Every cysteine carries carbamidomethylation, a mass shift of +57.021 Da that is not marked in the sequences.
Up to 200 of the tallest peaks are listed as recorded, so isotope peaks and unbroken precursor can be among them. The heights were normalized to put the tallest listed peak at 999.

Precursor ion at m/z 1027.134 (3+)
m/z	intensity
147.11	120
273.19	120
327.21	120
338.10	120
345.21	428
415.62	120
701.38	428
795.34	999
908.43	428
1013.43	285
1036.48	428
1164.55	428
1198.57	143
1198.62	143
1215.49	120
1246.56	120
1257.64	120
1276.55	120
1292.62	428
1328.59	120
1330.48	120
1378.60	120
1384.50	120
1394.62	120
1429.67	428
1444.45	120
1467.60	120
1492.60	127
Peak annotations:
mz,ion
147.11,y1
327.21,y3-H2O
345.21,y3
701.38,y6
795.34,b7
908.43,b8
1036.48,b9
1164.55,b10
1198.57,y21-NH3++
1257.64,y11
1292.62,b11
1429.67,y13
Matches:
#1 HQDSQAQLQQQNEDGDQEEAVEQVPTK [90%]
Measured neutral mass: 3078.380 Da

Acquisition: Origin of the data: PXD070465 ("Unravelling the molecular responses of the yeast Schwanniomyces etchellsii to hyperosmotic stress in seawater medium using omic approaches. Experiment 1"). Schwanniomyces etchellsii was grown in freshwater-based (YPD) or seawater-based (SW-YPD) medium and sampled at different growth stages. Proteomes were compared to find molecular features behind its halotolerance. The sample was digested using trypsin. Run on TripleTOF 6600+.